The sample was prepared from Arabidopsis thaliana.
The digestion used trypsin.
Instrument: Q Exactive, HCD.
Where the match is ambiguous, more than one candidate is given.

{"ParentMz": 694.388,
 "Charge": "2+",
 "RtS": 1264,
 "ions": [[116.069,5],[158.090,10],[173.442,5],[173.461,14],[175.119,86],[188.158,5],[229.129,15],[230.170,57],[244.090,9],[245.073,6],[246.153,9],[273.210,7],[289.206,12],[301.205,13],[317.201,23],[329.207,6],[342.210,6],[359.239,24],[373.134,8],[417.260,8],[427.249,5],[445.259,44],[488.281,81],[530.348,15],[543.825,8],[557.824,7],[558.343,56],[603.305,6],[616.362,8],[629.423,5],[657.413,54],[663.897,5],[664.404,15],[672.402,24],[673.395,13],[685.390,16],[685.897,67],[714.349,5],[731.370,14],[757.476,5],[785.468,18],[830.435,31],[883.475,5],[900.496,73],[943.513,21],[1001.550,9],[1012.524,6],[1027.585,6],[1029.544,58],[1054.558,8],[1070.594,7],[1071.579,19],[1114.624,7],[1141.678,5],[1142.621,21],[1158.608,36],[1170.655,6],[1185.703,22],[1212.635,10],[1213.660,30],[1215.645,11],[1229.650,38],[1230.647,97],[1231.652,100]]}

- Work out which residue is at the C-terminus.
  That is arginine (R).

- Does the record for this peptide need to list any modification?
  Yes. Present: a TMT 6/10/11-plex tag on the N-terminus.

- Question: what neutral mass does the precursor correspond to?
  The value is 1386.761 Da, the product of (m/z − 1.00728) and 2.

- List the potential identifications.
  (tmt)-SQIVQDELAR (prob. 99%)

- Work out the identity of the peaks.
  - 158.090: y1-NH3
- 175.119: y1
- 229.129: y2-NH3
- 230.170: cleaved tag
- 244.090: internal QD
- 246.153: y2
- 289.206: a1
- 317.201: b1
- 342.210: y3-NH3
- 359.239: y3
- 373.134: internal QDE
- 417.260: a2
- 427.249: b2-H2O
- 445.259: b2
- 488.281: y4
- 530.348: a3
- 558.343: b3
- 603.305: y5
- 657.413: b4
- 685.390: precursor-H2O++
- 731.370: y6
- 757.476: a5
- 785.468: b5
- 830.435: y7
- 883.475: b6-NH3
- 900.496: b6
- 943.513: y8
- 1001.550: a7
- 1029.544: b7
- 1054.558: y9-NH3
- 1071.579: y9
- 1114.624: a8
- 1142.621: b8
- 1213.660: b9

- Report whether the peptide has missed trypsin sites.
  It has none.

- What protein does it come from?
  Dynamin-2A (DRP2A, Q9SE83), residues 313 to 322 (shared; other genes: 7).